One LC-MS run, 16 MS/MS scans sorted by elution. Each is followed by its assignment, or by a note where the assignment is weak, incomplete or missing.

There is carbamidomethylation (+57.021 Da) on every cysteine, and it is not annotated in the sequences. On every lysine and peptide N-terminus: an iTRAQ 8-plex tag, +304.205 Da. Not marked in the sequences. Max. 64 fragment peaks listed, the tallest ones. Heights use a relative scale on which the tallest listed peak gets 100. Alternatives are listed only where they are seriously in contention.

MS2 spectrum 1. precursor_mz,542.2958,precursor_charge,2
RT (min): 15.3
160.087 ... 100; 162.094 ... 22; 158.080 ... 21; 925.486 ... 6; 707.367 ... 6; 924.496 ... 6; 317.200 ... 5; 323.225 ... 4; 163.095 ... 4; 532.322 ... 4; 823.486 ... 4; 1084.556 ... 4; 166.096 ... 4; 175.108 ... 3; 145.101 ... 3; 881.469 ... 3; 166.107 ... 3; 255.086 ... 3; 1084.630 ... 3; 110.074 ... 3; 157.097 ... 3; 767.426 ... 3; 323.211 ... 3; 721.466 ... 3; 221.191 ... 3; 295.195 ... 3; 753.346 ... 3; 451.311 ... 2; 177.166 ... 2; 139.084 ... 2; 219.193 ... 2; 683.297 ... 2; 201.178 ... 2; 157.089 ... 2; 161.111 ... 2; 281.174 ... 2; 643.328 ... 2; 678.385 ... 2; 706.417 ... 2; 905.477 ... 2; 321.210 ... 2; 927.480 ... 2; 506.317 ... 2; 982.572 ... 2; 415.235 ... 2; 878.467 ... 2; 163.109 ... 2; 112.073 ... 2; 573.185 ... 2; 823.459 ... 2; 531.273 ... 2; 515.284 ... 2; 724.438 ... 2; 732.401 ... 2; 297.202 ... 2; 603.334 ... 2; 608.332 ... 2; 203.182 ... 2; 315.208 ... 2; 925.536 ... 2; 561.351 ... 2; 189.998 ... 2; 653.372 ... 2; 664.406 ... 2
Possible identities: not identified

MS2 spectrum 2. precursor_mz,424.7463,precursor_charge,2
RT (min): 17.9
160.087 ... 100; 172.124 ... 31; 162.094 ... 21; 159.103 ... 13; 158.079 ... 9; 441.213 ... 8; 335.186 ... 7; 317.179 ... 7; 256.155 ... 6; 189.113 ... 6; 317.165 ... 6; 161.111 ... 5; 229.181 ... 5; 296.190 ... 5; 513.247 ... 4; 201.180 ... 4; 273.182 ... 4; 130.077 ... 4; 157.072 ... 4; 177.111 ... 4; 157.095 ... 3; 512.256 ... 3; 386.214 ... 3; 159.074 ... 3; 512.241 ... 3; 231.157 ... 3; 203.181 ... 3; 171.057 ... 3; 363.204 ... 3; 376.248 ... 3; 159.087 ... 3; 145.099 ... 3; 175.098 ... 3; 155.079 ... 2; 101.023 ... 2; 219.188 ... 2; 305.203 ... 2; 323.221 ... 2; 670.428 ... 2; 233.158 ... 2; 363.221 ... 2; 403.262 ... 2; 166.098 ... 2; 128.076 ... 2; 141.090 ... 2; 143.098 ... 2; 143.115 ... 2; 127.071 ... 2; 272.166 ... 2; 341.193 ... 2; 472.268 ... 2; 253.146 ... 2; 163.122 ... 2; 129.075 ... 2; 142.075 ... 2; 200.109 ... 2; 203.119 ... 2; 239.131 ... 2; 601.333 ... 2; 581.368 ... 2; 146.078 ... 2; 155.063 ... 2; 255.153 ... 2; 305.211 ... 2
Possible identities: unidentified

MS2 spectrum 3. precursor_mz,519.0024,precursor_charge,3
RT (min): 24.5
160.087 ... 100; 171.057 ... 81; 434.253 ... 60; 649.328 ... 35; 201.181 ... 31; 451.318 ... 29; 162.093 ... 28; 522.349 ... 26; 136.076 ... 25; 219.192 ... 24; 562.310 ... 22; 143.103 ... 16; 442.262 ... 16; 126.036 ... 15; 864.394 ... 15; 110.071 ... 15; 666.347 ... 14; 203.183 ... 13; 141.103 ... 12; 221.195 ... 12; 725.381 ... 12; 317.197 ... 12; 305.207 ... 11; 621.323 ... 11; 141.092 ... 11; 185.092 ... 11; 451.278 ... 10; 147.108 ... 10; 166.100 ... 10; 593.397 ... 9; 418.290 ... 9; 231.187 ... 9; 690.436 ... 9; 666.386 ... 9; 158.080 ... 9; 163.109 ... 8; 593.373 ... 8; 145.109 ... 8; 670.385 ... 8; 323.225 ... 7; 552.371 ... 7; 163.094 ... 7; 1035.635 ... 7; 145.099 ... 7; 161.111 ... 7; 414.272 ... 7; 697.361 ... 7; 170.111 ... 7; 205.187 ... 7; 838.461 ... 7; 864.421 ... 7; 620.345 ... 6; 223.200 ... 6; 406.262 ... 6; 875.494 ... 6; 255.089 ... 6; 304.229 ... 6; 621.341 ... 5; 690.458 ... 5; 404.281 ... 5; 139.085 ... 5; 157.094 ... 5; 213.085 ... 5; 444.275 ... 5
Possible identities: no confident match

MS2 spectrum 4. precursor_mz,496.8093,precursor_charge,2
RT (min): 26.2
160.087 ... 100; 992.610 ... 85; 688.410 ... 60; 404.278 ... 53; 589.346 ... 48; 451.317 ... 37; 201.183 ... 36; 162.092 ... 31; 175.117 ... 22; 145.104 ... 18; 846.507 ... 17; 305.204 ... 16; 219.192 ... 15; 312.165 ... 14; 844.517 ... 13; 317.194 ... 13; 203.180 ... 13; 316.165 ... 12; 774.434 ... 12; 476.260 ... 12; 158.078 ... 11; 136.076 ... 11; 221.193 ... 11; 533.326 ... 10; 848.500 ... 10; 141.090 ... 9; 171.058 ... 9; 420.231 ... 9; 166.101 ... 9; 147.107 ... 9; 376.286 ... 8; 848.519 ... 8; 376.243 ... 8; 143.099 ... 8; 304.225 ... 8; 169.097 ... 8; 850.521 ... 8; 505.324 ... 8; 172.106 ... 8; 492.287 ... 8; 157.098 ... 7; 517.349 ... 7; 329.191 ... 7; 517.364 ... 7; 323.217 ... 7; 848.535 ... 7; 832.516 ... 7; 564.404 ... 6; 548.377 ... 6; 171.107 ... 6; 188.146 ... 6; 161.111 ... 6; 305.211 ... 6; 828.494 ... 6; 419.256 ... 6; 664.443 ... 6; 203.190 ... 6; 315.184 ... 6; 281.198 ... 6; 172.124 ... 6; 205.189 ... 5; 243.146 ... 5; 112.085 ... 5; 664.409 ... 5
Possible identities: unassigned

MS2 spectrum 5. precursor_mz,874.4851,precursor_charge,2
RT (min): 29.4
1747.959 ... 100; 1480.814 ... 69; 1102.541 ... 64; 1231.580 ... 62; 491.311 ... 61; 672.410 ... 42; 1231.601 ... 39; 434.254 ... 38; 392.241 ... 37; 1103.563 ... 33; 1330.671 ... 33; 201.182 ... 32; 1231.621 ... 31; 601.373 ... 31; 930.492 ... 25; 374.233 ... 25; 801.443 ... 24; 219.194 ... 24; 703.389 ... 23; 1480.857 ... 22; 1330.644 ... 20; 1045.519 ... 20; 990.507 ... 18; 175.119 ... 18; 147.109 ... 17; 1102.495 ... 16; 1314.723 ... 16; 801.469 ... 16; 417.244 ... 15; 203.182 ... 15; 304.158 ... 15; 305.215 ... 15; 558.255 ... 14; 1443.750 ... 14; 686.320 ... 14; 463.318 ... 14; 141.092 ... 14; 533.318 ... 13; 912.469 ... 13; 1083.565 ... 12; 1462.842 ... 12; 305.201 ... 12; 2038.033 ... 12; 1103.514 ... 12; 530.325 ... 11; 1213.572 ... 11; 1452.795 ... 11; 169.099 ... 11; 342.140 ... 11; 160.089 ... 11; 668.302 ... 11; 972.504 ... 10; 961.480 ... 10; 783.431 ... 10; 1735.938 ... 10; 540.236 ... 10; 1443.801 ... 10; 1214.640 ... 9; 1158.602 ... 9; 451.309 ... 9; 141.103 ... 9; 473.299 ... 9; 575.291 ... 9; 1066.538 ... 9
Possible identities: no confident match

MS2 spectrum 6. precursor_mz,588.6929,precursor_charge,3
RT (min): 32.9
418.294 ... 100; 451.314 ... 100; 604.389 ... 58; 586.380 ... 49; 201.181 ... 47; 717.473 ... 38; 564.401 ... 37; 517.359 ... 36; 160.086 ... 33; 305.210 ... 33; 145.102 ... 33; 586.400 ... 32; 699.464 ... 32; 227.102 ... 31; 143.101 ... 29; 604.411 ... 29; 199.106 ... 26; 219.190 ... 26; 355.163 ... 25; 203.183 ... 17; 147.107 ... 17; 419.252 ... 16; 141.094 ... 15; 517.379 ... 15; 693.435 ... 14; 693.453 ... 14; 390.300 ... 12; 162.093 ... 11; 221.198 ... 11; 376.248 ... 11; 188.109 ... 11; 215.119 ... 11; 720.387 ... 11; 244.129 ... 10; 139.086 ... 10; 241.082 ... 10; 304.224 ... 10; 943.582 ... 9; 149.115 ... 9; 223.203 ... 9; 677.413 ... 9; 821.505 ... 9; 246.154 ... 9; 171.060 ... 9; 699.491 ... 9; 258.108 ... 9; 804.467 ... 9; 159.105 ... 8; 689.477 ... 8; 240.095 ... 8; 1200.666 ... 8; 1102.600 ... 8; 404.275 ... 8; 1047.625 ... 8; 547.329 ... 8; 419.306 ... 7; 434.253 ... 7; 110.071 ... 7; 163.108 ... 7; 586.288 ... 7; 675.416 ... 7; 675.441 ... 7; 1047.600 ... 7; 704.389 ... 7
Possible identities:
  LVESLPQEIK [0.75]
Fragment annotation: intact tag (305.210); a1 (390.300); b1 (418.294); y1 (451.314); b2 (517.359); y2 (564.401); y3-H2O (675.441); y3 (693.453); y4-NH3 (804.467); y4 (821.505); b6 (943.582); b8 (1200.666)

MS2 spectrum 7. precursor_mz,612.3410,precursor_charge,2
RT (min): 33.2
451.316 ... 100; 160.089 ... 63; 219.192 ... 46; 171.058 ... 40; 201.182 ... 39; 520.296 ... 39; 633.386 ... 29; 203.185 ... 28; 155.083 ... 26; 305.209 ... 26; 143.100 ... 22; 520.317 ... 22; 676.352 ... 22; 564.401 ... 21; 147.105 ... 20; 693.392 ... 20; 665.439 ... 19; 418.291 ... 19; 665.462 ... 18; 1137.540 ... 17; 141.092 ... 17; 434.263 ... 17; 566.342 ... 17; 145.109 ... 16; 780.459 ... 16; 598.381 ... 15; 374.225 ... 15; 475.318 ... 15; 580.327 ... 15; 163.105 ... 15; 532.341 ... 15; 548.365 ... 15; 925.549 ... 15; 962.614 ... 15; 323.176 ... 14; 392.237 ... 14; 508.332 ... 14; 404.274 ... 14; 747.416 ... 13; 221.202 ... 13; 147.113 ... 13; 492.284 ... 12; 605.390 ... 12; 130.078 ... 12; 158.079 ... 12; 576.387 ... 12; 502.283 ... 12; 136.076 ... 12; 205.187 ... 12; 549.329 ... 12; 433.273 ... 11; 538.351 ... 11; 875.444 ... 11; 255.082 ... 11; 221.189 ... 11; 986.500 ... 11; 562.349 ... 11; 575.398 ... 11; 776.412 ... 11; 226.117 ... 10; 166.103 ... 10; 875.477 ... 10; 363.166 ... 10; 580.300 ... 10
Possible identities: not identified

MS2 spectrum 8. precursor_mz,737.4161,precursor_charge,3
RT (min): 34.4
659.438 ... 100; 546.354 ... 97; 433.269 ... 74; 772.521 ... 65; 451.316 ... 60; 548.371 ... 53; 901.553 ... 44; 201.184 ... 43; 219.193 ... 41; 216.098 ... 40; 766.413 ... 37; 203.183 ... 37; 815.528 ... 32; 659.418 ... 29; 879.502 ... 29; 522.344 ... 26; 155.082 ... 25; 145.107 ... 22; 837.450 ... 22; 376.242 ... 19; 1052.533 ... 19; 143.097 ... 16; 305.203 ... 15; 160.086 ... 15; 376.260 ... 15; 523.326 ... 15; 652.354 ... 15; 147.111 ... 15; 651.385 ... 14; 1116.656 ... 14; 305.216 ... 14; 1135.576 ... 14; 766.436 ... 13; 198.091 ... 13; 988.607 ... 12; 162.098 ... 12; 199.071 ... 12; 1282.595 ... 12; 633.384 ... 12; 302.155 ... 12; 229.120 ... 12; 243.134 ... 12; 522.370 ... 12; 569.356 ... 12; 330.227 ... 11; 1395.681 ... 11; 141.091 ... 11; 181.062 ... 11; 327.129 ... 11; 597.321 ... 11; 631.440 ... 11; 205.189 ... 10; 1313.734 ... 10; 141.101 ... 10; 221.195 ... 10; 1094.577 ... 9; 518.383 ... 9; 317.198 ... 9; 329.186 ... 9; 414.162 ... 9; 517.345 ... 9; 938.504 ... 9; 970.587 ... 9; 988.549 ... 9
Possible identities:
  QLLLESQSQLDEAK [0.99]
Precursor error: -6.8 ppm
Order taken from the database: S8-Q9, E12-A13
Fragment annotation: int SQ (216.098); int LD (229.120); int LE (243.134); y3-H2O++ (317.198); b1 (433.269); y1 (451.316); b2 (546.354); a3 (631.440); y3-H2O (633.384); y3 (651.385); b3 (659.438); y4 (766.436); b4 (772.521); y5 (879.502); b5 (901.553); b6-H2O (970.587); b6 (988.607); b7 (1116.656); b9-H2O (1313.734)

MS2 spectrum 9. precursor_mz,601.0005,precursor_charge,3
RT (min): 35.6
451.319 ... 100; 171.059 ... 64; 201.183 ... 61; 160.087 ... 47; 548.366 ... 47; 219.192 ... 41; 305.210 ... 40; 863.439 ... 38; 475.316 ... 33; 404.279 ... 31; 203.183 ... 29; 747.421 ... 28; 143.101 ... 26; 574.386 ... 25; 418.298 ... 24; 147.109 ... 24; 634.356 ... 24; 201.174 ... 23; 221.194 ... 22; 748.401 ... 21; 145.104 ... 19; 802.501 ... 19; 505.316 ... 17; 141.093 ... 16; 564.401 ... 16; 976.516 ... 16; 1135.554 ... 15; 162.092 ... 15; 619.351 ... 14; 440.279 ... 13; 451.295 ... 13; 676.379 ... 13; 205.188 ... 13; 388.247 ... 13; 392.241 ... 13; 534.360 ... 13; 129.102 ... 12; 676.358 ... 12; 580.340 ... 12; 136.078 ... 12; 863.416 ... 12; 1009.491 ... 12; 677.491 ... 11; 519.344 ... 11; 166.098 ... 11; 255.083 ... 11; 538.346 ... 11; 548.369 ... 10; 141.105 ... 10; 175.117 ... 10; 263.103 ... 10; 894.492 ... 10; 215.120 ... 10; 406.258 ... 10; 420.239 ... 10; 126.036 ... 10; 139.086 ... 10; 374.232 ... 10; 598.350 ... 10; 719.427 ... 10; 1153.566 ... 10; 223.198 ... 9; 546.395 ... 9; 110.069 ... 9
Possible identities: unknown

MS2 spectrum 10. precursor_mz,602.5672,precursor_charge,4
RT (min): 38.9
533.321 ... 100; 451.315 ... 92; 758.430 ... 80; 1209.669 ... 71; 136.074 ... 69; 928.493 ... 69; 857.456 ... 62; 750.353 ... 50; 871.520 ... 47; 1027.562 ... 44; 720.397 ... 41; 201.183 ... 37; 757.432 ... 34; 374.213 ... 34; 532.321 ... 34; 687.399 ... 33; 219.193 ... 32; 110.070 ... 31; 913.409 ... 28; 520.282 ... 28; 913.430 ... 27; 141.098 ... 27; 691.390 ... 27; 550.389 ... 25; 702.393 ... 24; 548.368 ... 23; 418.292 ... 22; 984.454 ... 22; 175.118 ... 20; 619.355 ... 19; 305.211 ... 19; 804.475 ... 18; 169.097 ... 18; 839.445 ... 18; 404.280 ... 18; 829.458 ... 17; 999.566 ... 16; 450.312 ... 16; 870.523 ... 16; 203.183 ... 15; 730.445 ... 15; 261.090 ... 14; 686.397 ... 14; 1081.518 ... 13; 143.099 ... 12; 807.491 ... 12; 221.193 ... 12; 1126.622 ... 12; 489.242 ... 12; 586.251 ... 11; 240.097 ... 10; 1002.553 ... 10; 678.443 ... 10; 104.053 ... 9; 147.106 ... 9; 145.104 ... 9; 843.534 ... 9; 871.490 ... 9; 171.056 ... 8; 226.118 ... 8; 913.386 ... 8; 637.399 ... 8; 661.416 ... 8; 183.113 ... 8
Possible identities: no reliable match

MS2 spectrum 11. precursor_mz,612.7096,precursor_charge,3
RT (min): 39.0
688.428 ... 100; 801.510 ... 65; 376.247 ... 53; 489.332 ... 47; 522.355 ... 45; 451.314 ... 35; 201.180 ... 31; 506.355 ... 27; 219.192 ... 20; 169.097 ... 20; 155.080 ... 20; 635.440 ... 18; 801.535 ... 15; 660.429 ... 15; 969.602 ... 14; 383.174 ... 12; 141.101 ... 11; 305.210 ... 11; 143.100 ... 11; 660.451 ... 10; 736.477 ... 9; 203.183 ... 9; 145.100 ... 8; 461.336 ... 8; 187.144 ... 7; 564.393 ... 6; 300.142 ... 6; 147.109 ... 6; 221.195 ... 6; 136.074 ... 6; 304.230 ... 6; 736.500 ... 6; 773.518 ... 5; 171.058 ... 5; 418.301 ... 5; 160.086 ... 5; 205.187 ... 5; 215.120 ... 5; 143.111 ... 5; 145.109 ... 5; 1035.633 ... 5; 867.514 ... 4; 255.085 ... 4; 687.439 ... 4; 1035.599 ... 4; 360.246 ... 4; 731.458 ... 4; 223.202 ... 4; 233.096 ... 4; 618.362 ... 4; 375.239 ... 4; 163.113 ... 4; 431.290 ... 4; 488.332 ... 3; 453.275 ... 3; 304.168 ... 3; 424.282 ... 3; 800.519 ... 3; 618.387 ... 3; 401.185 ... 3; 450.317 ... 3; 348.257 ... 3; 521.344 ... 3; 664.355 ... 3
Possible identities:
  NLRIREDIAK [0.30]
Fragment annotation: intact tag (305.210); y1 (451.314); y2 (522.355); y3 (635.440); a3 (660.451); b3 (688.428); b4 (801.535); y6 (1035.599)

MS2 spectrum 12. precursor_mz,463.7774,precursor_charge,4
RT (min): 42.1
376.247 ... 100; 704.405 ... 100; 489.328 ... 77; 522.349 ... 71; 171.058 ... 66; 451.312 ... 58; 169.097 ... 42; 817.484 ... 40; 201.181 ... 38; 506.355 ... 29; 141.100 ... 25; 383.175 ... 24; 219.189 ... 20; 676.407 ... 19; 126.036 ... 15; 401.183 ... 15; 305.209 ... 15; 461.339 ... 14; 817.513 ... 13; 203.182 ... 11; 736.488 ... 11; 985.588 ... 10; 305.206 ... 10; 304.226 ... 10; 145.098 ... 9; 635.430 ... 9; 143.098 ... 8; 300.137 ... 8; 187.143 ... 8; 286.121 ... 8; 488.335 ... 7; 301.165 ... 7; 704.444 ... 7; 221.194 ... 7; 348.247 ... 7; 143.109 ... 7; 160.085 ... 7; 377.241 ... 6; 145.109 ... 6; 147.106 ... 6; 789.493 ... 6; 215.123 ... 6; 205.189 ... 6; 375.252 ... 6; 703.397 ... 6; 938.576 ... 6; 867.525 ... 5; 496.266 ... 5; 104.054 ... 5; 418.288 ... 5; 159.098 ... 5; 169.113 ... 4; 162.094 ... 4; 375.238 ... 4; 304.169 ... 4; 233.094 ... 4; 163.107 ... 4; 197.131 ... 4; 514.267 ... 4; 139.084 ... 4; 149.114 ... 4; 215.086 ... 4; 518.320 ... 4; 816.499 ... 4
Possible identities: no peptide assigned

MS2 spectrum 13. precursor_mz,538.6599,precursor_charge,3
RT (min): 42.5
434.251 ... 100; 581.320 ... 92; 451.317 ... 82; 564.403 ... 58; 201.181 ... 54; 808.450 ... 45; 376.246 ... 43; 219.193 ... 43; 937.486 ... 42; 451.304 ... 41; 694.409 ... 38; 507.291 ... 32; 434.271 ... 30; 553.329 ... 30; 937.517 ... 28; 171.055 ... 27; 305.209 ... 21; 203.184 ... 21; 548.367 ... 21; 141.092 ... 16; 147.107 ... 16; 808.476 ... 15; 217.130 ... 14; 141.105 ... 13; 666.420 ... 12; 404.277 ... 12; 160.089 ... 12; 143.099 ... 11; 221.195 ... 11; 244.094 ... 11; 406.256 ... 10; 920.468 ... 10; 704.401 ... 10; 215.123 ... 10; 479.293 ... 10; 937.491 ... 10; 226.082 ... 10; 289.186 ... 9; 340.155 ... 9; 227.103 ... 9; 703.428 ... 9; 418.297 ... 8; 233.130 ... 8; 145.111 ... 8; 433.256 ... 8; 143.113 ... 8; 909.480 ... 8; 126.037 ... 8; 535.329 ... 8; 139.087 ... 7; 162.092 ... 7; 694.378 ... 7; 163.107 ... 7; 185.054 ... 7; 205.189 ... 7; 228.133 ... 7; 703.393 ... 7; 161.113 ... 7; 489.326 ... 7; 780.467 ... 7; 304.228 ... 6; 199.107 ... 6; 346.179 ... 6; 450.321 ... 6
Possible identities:
  EFLNELLK [0.95]
Precursor error: -4.4 ppm
Order taken from the database: none
Fragment annotation: a1 (406.256); b1 (434.251); y1 (451.317); a2 (553.329); y2 (564.403); b2 (581.320); a3 (666.420); b3 (694.409); b4 (808.450); b5-NH3 (920.468); b5 (937.491)

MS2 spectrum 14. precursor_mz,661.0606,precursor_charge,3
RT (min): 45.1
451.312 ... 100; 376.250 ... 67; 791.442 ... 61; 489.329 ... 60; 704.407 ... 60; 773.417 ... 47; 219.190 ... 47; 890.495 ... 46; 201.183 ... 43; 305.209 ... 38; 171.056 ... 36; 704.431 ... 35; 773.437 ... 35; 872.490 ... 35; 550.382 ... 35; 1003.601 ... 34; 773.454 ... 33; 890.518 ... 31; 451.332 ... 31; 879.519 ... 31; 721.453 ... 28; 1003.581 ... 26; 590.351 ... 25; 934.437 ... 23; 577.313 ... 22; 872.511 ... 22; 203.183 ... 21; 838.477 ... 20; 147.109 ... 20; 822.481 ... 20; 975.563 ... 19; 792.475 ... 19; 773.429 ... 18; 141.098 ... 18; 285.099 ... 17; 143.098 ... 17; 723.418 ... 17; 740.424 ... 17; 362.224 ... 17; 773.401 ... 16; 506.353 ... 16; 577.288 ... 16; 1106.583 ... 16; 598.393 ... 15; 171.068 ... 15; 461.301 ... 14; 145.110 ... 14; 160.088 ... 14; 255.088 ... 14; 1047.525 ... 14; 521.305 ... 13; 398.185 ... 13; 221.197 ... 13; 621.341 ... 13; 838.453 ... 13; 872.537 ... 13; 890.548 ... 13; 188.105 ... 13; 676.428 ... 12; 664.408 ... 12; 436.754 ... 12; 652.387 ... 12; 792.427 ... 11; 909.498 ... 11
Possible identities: no peptide assigned

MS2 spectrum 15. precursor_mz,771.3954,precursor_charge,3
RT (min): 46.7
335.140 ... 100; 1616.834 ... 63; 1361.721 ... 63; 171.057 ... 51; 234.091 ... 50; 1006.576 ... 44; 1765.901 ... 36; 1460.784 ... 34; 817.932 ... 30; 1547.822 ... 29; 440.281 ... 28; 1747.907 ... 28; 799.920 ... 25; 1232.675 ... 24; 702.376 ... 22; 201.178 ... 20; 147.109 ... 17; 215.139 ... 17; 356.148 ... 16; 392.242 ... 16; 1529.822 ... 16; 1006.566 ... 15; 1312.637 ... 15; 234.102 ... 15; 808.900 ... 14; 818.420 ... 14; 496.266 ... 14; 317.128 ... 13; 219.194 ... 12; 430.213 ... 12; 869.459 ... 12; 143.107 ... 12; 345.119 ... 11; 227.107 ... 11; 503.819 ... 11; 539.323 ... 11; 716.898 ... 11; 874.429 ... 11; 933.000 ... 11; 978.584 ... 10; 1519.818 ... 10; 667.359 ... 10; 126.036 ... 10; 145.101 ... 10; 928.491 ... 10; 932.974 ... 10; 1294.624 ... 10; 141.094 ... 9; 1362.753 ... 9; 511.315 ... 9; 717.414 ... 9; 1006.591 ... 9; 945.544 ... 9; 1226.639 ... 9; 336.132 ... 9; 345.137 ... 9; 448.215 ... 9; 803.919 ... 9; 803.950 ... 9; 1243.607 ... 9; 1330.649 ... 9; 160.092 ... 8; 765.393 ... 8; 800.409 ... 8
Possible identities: unassigned

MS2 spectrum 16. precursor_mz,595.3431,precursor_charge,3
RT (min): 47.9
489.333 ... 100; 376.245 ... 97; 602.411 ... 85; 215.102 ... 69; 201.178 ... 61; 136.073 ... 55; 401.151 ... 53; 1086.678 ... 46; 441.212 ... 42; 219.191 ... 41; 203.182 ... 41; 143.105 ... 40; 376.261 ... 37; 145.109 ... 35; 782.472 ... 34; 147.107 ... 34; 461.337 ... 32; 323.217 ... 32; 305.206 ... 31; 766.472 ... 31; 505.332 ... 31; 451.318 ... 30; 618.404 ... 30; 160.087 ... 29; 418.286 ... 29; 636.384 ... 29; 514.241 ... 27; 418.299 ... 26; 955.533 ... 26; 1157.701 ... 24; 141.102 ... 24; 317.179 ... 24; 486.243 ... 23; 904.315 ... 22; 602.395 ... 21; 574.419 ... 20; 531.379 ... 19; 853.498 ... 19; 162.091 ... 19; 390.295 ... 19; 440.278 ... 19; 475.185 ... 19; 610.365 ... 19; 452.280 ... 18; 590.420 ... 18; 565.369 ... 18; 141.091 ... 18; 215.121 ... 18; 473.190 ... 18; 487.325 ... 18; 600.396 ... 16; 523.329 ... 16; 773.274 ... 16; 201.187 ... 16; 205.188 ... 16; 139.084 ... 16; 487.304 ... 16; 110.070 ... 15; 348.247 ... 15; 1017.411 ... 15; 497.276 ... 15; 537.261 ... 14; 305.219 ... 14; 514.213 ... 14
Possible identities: not identified

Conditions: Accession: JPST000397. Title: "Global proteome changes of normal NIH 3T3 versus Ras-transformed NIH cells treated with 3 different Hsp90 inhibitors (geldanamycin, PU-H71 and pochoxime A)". The origin of the sample is Mus musculus. Peptides were produced with trypsin as the protease. Instrument used: TripleTOF 5600.